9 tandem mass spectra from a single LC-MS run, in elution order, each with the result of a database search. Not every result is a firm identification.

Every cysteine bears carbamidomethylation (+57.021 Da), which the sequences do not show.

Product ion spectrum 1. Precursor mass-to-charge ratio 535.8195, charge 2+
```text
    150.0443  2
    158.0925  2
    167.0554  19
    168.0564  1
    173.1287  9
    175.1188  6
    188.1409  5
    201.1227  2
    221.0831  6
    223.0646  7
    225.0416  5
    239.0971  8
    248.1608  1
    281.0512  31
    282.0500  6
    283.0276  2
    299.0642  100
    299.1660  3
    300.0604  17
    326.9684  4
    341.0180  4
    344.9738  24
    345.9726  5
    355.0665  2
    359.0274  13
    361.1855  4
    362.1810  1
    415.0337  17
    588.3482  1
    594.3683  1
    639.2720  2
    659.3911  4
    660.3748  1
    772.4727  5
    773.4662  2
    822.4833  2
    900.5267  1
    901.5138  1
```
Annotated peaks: 158.09 -> y1-NH3; 175.12 -> y1; 659.39 -> y5; 900.53 -> y8
Candidate: GLAAVLENKR
Probability: 90%

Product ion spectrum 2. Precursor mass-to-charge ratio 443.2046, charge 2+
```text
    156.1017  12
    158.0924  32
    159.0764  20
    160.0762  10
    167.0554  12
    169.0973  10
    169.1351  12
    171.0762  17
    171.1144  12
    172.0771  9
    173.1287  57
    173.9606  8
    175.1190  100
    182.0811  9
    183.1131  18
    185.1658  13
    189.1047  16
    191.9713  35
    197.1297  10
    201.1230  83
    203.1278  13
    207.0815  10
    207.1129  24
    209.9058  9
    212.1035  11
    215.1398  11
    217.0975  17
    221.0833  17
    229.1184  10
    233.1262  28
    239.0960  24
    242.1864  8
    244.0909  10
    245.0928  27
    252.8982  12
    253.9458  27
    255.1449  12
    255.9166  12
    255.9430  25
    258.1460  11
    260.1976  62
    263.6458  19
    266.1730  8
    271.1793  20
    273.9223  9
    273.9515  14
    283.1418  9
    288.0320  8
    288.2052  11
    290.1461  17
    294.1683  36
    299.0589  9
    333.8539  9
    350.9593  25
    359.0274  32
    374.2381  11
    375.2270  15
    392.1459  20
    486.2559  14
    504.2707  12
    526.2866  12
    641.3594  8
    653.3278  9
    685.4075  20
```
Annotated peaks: 171.08 -> b2-CH4SO; 207.08 -> a2; 242.19 -> y2-H2O; 260.20 -> y2; 375.23 -> y3; 486.26 -> y4-H2O; 504.27 -> y4
Candidate: M(+15.99)SFEDIK
Probability: 90%

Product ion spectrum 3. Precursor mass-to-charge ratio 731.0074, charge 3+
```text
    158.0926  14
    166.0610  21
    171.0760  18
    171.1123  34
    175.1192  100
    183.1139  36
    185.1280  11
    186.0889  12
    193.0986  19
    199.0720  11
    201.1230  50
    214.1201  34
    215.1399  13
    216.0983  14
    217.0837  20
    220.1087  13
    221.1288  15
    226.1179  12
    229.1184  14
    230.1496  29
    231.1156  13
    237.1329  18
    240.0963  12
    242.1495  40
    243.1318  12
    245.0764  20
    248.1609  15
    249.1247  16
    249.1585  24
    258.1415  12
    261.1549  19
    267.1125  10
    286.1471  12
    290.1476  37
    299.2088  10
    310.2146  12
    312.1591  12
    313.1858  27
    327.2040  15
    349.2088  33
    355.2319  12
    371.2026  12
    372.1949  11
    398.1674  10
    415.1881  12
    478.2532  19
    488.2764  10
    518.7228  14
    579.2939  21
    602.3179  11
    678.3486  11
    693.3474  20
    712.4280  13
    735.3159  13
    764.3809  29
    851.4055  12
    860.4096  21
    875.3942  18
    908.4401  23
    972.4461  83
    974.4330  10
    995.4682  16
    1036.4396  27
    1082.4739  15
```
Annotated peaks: nothing assigned
Candidate: none found

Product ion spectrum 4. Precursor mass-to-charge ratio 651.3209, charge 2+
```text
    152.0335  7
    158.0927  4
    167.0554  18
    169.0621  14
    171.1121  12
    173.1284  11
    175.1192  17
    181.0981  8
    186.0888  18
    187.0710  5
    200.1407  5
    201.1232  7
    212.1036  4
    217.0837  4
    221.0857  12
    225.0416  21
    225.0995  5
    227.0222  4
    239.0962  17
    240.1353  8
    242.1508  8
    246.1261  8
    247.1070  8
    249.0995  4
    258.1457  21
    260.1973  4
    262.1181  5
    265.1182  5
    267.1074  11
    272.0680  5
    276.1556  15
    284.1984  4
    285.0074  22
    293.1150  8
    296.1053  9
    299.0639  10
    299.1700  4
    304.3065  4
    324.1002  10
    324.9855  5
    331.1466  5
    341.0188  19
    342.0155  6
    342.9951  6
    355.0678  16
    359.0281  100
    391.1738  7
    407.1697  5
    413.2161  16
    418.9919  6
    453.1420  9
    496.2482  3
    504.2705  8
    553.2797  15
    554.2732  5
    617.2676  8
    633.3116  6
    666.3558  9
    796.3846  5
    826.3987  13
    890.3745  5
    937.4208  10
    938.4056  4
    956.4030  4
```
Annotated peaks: 171.11 -> b2; 258.15 -> y2-H2O; 276.16 -> y2; 284.20 -> b3; 413.22 -> y3; 496.25 -> y4-CH4SO; 554.27 -> b5-H2O; 617.27 -> y5; 666.36 -> y6-CH4SO; 890.37 -> y7
Candidate: LGLQCIGM(+15.99)HEK
Probability: 90%

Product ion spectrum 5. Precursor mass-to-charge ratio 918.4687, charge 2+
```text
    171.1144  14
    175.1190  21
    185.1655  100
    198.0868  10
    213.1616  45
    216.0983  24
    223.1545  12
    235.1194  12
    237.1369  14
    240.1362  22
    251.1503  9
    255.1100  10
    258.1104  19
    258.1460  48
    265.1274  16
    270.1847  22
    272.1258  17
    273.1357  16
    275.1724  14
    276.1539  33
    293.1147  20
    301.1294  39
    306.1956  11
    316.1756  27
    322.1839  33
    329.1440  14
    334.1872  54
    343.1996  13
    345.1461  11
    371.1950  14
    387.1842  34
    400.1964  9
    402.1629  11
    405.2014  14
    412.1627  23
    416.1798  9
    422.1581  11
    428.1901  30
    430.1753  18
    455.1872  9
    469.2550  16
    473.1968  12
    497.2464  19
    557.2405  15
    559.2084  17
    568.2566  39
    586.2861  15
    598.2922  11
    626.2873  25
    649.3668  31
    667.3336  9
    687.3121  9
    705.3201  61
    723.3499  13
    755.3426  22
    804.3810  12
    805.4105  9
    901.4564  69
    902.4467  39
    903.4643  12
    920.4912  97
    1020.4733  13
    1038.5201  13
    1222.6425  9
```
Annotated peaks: 185.17 -> a2; 213.16 -> b2; 258.15 -> y2-H2O; 270.18 -> b3; 276.15 -> y2; 334.19 -> internal HPV; 345.15 -> internal SQE; 387.18 -> y3-H2O; 402.16 -> internal GSQE; 405.20 -> y3; 412.16 -> internal HYE-H2O; 416.18 -> internal SQEA; 422.16 -> internal YEE; 430.18 -> internal HYE; 568.26 -> y4; 667.33 -> b7-H2O; 687.31 -> y5-H2O; 705.32 -> y5; 755.34 -> internal PVHYEE; 804.38 -> y6; 901.46 -> y7; 1020.47 -> y8-H2O; 1038.52 -> y8; 1222.64 -> y10
Candidate: VLGSQEALHPVHYEEK
Probability: 99%

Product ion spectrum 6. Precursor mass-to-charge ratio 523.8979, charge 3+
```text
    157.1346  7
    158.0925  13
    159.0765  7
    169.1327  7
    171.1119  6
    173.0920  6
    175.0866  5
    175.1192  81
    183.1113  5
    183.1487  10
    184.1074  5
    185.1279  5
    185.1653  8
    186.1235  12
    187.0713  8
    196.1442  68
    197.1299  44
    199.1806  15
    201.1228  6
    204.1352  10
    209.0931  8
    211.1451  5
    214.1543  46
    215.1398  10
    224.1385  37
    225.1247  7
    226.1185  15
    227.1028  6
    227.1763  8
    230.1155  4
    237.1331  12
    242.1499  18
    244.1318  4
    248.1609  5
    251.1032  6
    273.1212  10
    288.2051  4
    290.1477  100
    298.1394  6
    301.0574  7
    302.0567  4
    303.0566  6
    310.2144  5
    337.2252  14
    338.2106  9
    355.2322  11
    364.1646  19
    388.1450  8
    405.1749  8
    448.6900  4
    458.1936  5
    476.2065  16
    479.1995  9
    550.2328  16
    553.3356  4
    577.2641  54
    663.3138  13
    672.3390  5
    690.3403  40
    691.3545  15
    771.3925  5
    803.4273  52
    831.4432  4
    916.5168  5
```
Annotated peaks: nothing assigned
Candidate: no reliable match
A peptide near this m/z would explain some peaks: QLLLTADDR/2 at m/z 522.79, with 175.12 -> y1; 242.15 -> b2; 290.15 -> y2; 355.23 -> b3; 405.17 -> y3; 476.21 -> y4; 690.34 -> y6; 803.43 -> y7

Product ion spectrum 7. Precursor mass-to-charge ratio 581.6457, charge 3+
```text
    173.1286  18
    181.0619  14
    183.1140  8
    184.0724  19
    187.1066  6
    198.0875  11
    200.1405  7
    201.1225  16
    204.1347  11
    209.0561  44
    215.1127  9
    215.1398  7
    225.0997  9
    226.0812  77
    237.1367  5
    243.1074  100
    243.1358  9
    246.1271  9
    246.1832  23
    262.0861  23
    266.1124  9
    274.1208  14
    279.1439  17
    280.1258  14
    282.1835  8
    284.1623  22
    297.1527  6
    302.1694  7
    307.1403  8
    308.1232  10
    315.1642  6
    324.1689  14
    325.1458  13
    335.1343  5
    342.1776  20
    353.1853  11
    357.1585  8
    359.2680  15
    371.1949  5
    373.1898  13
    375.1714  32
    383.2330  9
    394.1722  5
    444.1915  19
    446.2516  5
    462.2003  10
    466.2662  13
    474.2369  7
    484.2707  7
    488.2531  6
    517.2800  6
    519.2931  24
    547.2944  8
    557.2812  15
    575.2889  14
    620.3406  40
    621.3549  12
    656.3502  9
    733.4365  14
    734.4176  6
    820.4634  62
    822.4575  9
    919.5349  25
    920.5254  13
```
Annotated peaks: nothing assigned
Candidate: unidentified
A peptide near this m/z would explain some peaks: NQVSLTCLVK/2 at m/z 581.32, with 243.11 -> b2; 246.18 -> y2; 342.18 -> b3; 359.27 -> y3; 519.29 -> y4; 620.34 -> y5; 820.46 -> y7

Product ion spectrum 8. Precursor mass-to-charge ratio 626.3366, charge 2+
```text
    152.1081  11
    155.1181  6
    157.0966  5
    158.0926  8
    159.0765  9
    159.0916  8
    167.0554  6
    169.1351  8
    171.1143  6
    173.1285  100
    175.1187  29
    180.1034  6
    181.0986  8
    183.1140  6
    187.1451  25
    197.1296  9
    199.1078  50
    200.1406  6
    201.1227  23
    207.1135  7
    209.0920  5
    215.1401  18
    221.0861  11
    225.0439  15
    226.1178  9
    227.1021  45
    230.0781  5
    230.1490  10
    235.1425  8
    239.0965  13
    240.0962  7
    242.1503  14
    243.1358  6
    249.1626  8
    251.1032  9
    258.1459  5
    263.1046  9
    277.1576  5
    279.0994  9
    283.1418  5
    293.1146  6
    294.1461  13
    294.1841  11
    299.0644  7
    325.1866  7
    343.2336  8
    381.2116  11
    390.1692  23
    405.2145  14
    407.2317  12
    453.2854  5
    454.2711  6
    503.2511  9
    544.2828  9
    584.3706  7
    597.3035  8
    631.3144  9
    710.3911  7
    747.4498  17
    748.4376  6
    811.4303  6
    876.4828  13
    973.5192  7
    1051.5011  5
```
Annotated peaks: 187.15 -> a2; 197.13 -> b2-H2O; 215.14 -> b2; 230.15 -> y2-CH4SO; 294.15 -> y2; 294.18 -> b3-H2O; 343.23 -> y3-CH4SO; 407.23 -> y3; 811.43 -> y6; 876.48 -> y7-CH4SO
Candidate: LTPEYLQLM(+15.99)K
Probability: 90%

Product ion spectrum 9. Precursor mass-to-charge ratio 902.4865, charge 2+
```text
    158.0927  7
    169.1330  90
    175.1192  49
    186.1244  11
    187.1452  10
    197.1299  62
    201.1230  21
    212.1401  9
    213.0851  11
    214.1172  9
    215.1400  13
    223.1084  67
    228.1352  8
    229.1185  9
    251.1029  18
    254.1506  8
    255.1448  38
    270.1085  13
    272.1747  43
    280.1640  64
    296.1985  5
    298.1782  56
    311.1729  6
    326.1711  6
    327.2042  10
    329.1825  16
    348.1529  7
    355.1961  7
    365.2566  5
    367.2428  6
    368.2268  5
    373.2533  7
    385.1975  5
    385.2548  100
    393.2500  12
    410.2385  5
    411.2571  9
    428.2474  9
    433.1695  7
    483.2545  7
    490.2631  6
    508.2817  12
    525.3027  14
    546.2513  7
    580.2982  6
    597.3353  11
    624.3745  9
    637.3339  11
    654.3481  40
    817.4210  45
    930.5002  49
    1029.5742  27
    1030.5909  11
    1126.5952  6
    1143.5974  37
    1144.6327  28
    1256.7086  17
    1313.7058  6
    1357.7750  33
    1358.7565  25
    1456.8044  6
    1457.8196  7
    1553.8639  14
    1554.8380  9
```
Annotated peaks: 158.09 -> y1-NH3; 169.13 -> internal PV-CO; 175.12 -> y1; 186.12 -> internal NV-CO; 187.15 -> internal TL-CO; 197.13 -> internal PV; 201.12 -> internal VT; 213.09 -> internal PD; 214.12 -> internal NV; 215.14 -> internal TL; 223.11 -> a2; 228.14 -> internal LN; 229.12 -> internal DL; 251.10 -> b2; 255.14 -> y2-NH3; 270.11 -> internal GPD; 272.17 -> y2; 280.16 -> internal PVT-H2O; 298.18 -> internal PVT; 311.17 -> internal TLN-H2O; 326.17 -> internal PDL; 327.20 -> internal LNV; 329.18 -> internal TLN; 348.15 -> b3; 367.24 -> y3-H2O; 368.23 -> y3-NH3; 385.25 -> y3; 411.26 -> internal PVTL; 428.25 -> internal VTLN; 433.17 -> internal YGPD; 483.25 -> y4-NH3; 490.26 -> internal NVLY; 525.30 -> internal PVTLN; 580.30 -> y5-NH3; 597.34 -> y5; 624.37 -> internal PVTLNV; 637.33 -> y6-NH3; 654.35 -> y6; 817.42 -> y7; 930.50 -> y8; 1029.57 -> y9; 1126.60 -> y10-NH3; 1143.60 -> y10; 1256.71 -> y11; 1456.80 -> y13; 1457.82 -> y13 iso1; 1553.86 -> y14
Candidate: SYPVTLNVLYGPDLPR
Probability: 99%

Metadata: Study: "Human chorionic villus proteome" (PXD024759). The sample derives from Homo sapiens. The peptides result from digestion with trypsin. Run on Q Exactive.